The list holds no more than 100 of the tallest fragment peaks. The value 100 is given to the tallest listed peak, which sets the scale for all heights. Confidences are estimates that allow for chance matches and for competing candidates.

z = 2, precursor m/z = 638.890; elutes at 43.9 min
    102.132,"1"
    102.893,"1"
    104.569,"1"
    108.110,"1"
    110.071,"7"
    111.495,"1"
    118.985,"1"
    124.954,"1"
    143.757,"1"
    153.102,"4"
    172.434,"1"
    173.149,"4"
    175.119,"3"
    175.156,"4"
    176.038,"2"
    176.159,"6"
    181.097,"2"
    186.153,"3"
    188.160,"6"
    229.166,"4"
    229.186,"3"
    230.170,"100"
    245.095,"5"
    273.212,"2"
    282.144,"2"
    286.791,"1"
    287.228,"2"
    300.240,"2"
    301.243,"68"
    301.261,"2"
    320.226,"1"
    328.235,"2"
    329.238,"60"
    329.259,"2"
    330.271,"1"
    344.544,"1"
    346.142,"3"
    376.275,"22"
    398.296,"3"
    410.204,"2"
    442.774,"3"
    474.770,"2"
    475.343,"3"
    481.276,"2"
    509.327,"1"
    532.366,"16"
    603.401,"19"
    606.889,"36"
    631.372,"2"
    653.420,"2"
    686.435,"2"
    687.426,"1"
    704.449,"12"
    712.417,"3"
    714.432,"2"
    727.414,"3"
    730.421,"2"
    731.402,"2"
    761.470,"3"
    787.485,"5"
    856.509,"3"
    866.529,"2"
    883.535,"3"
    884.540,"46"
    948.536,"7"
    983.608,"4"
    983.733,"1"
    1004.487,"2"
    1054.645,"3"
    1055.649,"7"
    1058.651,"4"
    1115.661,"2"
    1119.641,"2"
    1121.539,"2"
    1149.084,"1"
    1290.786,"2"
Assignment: [TMT6plex]-VPM[Oxidation]TAGVK[TMT6plex]
Est. probability: 99%
Mods: a TMT 6/10/11-plex tag on the N-terminus, oxidation on M3 and a TMT 6/10/11-plex tag on K8; Molecular formula: C51[13C]8H103N11[15N]2O15S; Explained intensity: 74%; Bond coverage: 6 of 7; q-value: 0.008; Measured neutral mass: 1275.765 Da; Stretches of unproven order: P2-M3
Ions assigned:
m/z 230.170: tag ion
m/z 301.243: a1
m/z 329.238: b1
m/z 346.142: int PM[Oxidation]T
m/z 376.275: y1
m/z 398.296: a2
m/z 442.774: y7-CH4SO++
m/z 474.770: y7++
m/z 475.343: y2
m/z 509.327: b3-CH4SO
m/z 532.366: y3
m/z 603.401: y4
m/z 606.889: prec-CH4SO++
m/z 686.435: y5-H2O
m/z 687.426: y5-NH3
m/z 704.449: y5
m/z 787.485: y6-CH4SO
m/z 884.540: y7-CH4SO
m/z 948.536: y7

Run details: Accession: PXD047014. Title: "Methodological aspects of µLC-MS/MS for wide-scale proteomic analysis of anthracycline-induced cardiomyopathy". Derived from Oryctolagus cuniculus. The study tests whether microflow LC-MS/MS can replace nanoflow LC-MS/MS for deep TMT-based proteomics, applied to rabbit left ventricular myocardium from severe daunorubicin-induced cardiomyopathy. Three daunorubicin-treated and three saline control rabbits were TMT-labelled, pooled, and analysed after 1D or 2D (high-pH fractionation) separation. The sample: strain: New Zealand White; material: left ventricular myocardium; tmt channels: daunorubicin-treated and saline control, 3 animals each. Cleavage enzyme: trypsin. The mass spectrometer used was Q Exactive, with HCD as the fragmentation method.